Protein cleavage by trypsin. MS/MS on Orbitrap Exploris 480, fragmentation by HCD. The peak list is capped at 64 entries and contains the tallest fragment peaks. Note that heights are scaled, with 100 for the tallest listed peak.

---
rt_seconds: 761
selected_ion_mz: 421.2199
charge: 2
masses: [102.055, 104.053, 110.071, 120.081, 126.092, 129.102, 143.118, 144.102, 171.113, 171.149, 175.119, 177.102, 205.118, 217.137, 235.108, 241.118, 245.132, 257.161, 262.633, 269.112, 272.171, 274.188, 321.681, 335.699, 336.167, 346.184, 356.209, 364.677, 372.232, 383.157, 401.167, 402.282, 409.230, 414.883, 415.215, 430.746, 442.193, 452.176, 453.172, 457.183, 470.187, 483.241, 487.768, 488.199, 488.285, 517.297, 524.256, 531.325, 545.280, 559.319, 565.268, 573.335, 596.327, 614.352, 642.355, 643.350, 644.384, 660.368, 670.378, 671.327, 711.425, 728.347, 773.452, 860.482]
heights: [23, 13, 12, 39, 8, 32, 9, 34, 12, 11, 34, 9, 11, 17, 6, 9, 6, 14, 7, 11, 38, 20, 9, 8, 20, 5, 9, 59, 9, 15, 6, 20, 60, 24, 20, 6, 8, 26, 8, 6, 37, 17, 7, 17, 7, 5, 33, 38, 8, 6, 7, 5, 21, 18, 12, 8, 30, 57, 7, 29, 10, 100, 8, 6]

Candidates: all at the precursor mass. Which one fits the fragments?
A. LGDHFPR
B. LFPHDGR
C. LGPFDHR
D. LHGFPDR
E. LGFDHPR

E.

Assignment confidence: 0.99
What each peak is: 110.071 imm(H); 120.081 imm(F); 143.118 a2; 171.113 b2; 175.119 y1; 262.633 y4²⁺; 272.171 y2; 336.167 y5²⁺; 364.677 y6²⁺; 409.230 y3; 457.183 int(GFDH); 524.256 y4; 671.327 y5; 728.347 y6